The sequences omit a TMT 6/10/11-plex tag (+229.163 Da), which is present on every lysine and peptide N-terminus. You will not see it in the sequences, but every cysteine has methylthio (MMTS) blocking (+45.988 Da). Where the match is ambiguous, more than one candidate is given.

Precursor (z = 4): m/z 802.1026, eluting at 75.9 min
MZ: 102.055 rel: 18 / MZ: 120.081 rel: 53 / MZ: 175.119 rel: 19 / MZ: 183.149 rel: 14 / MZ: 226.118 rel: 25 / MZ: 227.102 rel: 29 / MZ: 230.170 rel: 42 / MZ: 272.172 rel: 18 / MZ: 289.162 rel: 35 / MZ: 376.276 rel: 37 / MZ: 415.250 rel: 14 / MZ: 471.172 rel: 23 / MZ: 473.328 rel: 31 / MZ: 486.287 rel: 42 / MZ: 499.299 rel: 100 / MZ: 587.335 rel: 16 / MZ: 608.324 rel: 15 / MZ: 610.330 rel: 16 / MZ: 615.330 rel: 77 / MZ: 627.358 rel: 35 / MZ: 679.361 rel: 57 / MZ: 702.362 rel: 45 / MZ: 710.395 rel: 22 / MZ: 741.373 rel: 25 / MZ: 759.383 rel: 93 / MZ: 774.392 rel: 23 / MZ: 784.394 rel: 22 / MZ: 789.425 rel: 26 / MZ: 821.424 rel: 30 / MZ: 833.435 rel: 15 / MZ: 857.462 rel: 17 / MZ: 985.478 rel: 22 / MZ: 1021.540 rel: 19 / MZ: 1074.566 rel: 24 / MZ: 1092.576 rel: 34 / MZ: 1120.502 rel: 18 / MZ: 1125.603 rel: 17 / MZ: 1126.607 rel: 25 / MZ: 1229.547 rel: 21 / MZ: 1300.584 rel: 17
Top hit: AGGAESGPEEDALS(+79.97)LGAEACNFM(+15.99)QPLGGR (0.90)
PTMs: phosphorylation on S14 and oxidation on M23
Intensity explained: 69%
Backbone bonds with an ion: 13 of 28
Protein match: Synaptopodin 2-like protein (Synpo2l, Q8BWB1)
Observed mass: 3204.381 Da
Stretches of unproven order: A1-G3, P8-E9, E10-D11, L13-F22, P25-L26
Assignments: 102.055 imm E | 120.081 imm F | 175.119 y1 | 226.118 int(QP) | 227.102 int(PE) | 230.170 cleaved tag | 289.162 y3 | 415.250 b3 | 471.172 int(PEED) | 486.287 b4 | 499.299 y5 | 587.335 a5 | 610.330 y6-NH3 | 615.330 b5 | 627.358 y6 | 702.362 b6 | 710.395 y7-CH4SO | 741.373 b7-H2O | 759.383 b7 | 774.392 y7 | 857.462 y8-CH4SO | 985.478 b9 | 1120.502 y10-CH4SO | 1229.547 b11 | 1300.584 b12

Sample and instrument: Derived from Mus musculus. Recorded for this sample: strain: C57BL/6J; material: quadriceps muscle; extract: TiO2 phosphopeptide enrichment (acetyl-lysine flow-through); sex: female; mixed groups: young, aged, aged + Corylin, pooled reference. The proteins were cleaved with trypsin. Mass spectrometer: Orbitrap Fusion Lumos.